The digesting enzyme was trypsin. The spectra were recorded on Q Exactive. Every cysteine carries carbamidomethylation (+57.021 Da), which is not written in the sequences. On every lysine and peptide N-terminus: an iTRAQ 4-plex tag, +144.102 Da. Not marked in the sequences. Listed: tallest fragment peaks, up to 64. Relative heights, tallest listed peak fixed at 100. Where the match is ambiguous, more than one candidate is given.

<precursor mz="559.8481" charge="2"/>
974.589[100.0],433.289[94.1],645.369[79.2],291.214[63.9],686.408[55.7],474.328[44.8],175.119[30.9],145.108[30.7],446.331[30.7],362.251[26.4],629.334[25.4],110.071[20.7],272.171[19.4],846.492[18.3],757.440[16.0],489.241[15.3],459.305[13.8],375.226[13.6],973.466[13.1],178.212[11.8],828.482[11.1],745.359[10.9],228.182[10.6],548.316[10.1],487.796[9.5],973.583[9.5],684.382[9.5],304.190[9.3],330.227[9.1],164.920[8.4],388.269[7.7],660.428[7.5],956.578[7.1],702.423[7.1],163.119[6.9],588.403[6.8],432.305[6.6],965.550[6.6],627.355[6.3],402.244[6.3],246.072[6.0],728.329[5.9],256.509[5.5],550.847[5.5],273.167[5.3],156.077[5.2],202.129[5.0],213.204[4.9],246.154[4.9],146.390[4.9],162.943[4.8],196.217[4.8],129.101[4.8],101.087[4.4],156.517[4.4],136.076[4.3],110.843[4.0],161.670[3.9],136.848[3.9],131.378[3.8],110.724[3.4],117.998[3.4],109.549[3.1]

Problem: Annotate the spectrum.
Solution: y1 291.21; y2 362.25; y3 433.29; y4 548.32; y5 645.37; b1 202.13; b2 474.33; b4 686.41; b5 757.44; b6 828.48; y5-H2O 627.36; a2 446.33; precursor-H2O 2+ 550.85; cleaved tag 145.11

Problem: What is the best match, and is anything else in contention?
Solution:
- GKPDAAK: 99%